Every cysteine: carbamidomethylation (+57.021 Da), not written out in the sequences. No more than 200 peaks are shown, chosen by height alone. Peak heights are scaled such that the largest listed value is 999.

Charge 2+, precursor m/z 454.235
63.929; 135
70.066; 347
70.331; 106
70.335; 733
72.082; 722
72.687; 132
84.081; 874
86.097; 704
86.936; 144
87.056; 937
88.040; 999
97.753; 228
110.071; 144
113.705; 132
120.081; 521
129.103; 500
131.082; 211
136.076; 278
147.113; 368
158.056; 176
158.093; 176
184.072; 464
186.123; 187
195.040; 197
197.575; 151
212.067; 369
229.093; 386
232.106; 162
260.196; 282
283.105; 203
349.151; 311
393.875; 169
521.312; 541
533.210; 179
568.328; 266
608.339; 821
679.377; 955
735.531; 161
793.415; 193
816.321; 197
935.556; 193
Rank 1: NNASFNLK - 99%
Molecular formula: C39H62N12O13 | Calculated monoisotopic mass: 906.4559 Da | Matched intensity: 53% | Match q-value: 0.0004 | From protein: Uncharacterized protein (SAMN05444388_104378, A0A1M5N236) | Protein's organism: Flavobacterium johnsoniae | Measured neutral mass: 906.455 Da
Assignments:
m/z 84.081: imm K-NH3
m/z 86.097: imm L/I
m/z 87.056: a1
m/z 120.081: imm F
m/z 129.103: y1-H2O
m/z 147.113: y1
m/z 212.067: b2-NH3
m/z 229.093: b2
m/z 260.196: y2
m/z 283.105: b3-NH3
m/z 349.151: int(SFN)
m/z 521.312: y4
m/z 608.339: y5
m/z 679.377: y6
m/z 793.415: y7

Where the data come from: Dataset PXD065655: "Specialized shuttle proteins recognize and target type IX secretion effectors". This sample is of Flavobacterium johnsoniae origin. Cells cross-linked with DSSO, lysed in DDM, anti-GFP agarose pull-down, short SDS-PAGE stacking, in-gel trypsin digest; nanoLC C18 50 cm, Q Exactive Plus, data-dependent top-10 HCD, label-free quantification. Sample details: strain: CJ1827 (streptomycin-resistant derivative of ATCC 17061); material: cell lysate; medium: Casitone Yeast Extract (CYE); extract: anti-GFP co-immunoprecipitation after DSSO cross-linking. The proteins underwent trypsin digestion. The measurements were made on Q Exactive Plus. Processing: isotope clusters collapsed and converted to charge 1; other peaks left as measured.